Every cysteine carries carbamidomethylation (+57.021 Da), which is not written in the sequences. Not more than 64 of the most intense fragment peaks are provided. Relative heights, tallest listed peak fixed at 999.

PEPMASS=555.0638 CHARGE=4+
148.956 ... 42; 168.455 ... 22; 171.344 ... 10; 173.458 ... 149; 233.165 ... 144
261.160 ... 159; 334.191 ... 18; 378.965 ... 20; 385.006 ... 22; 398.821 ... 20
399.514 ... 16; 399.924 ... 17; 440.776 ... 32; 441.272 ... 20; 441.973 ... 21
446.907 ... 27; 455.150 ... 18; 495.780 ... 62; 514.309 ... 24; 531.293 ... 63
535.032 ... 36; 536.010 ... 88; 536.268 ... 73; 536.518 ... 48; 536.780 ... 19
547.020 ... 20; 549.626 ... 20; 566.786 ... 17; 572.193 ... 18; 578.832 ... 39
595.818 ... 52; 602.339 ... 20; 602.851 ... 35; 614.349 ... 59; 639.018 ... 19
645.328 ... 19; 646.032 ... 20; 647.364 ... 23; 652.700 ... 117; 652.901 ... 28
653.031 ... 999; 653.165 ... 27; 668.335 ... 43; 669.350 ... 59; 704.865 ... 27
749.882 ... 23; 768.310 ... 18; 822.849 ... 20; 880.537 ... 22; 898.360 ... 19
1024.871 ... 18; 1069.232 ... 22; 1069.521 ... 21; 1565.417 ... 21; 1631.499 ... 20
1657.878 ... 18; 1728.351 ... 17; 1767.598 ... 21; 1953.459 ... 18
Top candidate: LFPRPVVAFQ(deam)AGSFLASRPR
Estimated confidence: 90%
Alternatives: none found
Modifications: deamidation on Q10; Calculated mass: 2216.2218 Da; Error: +1.9 ppm; Matched intensity: 56%; Protein: MAP kinase-activating death domain protein (Madd, Q80U28); Taxon: Mus musculus; Neutral mass: 2216.226 Da
Labelled peaks:
mz,ion
233.17,a2
261.16,b2
440.78,b8 2+
495.78,y9 2+
514.31,b4
531.29,y10 2+
578.83,b10 2+
595.82,y11 2+
614.35,b11 2+
653.03,y18 3+
669.35,y12 2+
704.87,y13 2+
880.54,b8

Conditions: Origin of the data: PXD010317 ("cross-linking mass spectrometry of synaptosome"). Material from Mus musculus was analysed. Experimental condition: run type: fraction series; strain: C57BL/6; material: hippocampus; extract: synaptosome fraction; treatment: DSSO cross-linking; fraction: SCX fraction 19. Digest: trypsin. These are CID spectra acquired on LTQ Orbitrap Elite.